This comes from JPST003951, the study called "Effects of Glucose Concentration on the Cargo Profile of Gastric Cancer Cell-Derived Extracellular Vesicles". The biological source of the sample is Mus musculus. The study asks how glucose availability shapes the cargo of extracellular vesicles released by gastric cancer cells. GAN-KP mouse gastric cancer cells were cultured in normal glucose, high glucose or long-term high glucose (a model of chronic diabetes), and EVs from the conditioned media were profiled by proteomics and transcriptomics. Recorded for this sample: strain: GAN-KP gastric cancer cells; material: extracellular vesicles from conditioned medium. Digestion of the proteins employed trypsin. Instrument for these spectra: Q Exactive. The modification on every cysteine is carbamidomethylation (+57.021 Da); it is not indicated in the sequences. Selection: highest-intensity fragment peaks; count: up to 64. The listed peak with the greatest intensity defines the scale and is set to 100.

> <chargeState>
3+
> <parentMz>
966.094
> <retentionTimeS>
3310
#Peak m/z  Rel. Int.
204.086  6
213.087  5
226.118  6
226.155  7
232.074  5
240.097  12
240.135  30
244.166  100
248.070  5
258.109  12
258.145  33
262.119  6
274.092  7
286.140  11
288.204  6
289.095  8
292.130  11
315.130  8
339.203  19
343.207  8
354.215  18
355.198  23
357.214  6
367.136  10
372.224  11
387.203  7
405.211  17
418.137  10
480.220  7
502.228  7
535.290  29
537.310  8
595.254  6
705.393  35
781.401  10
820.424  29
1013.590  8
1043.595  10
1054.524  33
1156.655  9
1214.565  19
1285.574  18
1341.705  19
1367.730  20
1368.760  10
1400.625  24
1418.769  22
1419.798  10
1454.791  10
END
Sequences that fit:
- VASVFDFNACQEQDACSFDGIYQPK - 90%
Modifications: only the fixed ones | Elemental formula: C126H182N32O43S2 | Share of listed intensity explained: 71% | Bonds covered: 11 of 24 | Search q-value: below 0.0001 | From protein: Ectonucleoside triphosphate diphosphohydrolase 3 (Entpd3, Q8BFW6) | Protein's organism: Mus musculus
Peak assignments: 244.166 -> y2; 372.224 -> y3; 535.290 -> y4; 705.393 -> y6; 820.424 -> y7; 1054.524 -> y9; 1214.565 -> y10; 1285.574 -> y11; 1400.625 -> y12; 258.145 -> b3; 357.214 -> b4; 226.155 -> y2-H2O; 354.215 -> y3-H2O; 355.198 -> y3-NH3; 240.135 -> b3-H2O; 339.203 -> b4-H2O; 226.118 -> internal QP; 232.074 -> internal AC; 240.097 -> internal QE-H2O; 248.070 -> internal CS; 258.109 -> internal QE; 262.119 -> internal FN; 286.140 -> internal DGI; 289.095 -> internal CQ; 292.130 -> internal YQ; 315.130 -> internal QDA; 405.211 -> internal IYQ